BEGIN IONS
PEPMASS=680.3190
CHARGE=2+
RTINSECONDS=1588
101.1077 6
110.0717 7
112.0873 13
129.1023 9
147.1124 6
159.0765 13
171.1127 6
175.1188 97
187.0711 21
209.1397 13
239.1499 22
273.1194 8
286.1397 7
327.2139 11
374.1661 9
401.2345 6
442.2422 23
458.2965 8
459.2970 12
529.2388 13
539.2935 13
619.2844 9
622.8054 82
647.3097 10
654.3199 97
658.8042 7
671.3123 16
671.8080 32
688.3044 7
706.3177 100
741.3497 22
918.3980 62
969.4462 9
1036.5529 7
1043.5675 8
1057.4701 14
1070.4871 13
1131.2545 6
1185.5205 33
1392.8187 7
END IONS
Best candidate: DAVRPDSPMTDR (confidence 0.99)
Mods: none
Theoretical neutral mass: 1358.6249 Da
Error: -1.0 ppm
Explained intensity: 84%
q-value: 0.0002
Source protein: Tetratricopeptide repeat protein 38 (TTC38, A0A671YTU2)
Protein positions: 448-459
Species: Sparus aurata
Measured neutral mass: 1358.623 Da
Identified fragments: 112.0873 [imm R-17], 159.0765 [a2], 171.1127 [internal-AV], 175.1188 [y1], 187.0711 [b2], 273.1194 [y2-17], 286.1397 [b3], 327.2139 [internal-AVR], 374.1661 [y3-17], 442.2422 [b4], 529.2388 [y9-17(2+)], 539.2935 [b5], 619.2844 [y5], 622.8054 [y11(2+)], 654.3199 [b6], 671.3123 [p-18(2+)], 671.8080 [p-17(2+)], 688.3044 [y6-18], 706.3177 [y6], 741.3497 [b7], 918.3980 [y8], 969.4462 [b9], 1057.4701 [y9-17], 1070.4871 [b10], 1185.5205 [b11]

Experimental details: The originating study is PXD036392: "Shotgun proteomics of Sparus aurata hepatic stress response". The sample derives from Sparus aurata. Peptides were generated by digestion with trypsin. Spectra were acquired on Q Exactive.